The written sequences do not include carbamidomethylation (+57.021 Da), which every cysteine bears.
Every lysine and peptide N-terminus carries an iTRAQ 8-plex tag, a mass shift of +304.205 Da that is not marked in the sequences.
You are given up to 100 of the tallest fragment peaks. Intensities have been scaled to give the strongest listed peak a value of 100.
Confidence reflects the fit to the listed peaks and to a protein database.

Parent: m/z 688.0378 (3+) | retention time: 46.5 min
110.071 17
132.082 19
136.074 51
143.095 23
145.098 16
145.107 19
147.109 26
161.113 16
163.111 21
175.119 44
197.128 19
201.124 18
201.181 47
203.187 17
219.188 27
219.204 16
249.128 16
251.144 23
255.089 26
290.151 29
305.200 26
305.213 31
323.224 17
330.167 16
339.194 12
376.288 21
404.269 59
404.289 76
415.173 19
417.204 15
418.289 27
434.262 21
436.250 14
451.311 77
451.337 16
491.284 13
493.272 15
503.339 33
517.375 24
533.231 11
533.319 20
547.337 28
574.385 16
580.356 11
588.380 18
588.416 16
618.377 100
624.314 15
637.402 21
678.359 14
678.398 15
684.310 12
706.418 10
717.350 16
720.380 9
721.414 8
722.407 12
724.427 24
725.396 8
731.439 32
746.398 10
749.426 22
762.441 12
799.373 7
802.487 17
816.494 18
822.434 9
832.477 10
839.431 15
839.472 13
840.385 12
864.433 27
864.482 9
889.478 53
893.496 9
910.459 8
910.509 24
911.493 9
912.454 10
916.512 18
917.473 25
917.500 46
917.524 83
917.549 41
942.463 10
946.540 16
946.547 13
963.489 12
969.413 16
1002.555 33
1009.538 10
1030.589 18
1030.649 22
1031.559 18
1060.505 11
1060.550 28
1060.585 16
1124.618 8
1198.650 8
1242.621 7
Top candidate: VLGAEDLPVFALQDDR, probability 99%
Modifications: only the fixed ones; Formula: C85[13C]7H148N23[15N]O29; Monoisotopic mass: 2061.1049 Da; Error: -6.5 ppm; Explained intensity: 19%; Backbone bonds with an ion: 11 of 15; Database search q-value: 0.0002; Neutral mass: 2061.092 Da; Residues the ladder does not order: A4-D6, A11-L12, Q13-D14
Identified fragments:
mz,ion
175.119,y1
290.151,y2
305.213,cleaved tag
376.288,a1
404.289,b1
517.375,b2
533.231,y4
574.385,b3
717.350,y6
864.433,y7
889.478,b6
963.489,y8
1031.559,p²⁺
1060.550,y9

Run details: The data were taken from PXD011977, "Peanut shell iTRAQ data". Organism(s): Arachis hypogaea. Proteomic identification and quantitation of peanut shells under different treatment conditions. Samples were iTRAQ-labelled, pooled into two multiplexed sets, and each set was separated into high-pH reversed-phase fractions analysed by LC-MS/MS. The peptides come from proteins digested with trypsin. The instrument in this experiment was TripleTOF 5600.